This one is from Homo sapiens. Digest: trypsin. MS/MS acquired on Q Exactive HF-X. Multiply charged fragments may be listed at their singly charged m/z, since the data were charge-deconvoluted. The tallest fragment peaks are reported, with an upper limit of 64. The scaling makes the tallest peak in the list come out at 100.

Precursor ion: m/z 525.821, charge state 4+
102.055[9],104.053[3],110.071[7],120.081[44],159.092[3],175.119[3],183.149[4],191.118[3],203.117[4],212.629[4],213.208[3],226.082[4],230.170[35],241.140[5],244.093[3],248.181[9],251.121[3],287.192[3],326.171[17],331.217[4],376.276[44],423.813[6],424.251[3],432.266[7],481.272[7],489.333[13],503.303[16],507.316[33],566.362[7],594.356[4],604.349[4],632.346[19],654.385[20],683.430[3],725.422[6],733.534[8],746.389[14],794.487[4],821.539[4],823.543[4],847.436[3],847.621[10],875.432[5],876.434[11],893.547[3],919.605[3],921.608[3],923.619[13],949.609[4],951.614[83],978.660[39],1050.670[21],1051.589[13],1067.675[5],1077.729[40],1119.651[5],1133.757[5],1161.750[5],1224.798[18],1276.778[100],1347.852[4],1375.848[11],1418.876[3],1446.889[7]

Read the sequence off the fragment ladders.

Precursor record: m/z 525.821 | charge 4+ | neutral mass 2099.255 Da.

y series, C-terminal end first, starting from the mass of water plus a proton (19.018):
y1 376.276: +357.258 = K(+229.16)
y2 507.316: +131.040 = M
y3 654.385: +147.069 = F
y4 725.422: +71.037 = A
From the end of the y ladder to the whole peptide (MH+): 1374.84 = an open gap

The b series goes from the N-terminus, and its starting value is a proton (1.007):
b1 287.192: +286.185 = G with the terminal +229.16
b2 424.251: +137.059 = H
b3 481.272: +57.021 = G
b4 594.356: +113.084 = L/I
b5 951.614: +357.258 = K(+229.16)
b7 1161.750: +210.136 = a gap that may be L/I + P (this step gives no order)
b8 1276.778: +115.028 = D
b9 1375.848: +99.070 = V
b10 1446.889: +71.041 = A
What remains between the final b ion and the whole peptide (MH+, less water)? 635.36 = an open gap

What the steps support is [TMT6plex]-GHGLK[TMT6plex](210.136 Da)DVAFMK[TMT6plex]; they leave the rest open. L is written for L/I.

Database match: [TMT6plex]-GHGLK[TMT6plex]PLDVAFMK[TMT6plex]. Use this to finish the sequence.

PL weighs 210.137, for the gap of 210.136.
The whole peptide comes to 2099.253 Da, against 2099.255 measured.

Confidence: 99%
Peak annotations:
376.28: y1
507.32: y2
654.39: y3
725.42: y4
287.19: b1
424.25: b2
212.63: b2++
481.27: b3
241.14: b3++
594.36: b4
951.61: b5
1161.75: b7
1276.78: b8
1375.85: b9
1446.89: b10
566.36: a4
923.62: a5
1133.76: a7
1347.85: a9
326.17: int(PLD)
683.43: int(K[TMT6plex]PLD)
104.05: imm M
110.07: imm H
120.08: imm F
230.17: cleaved tag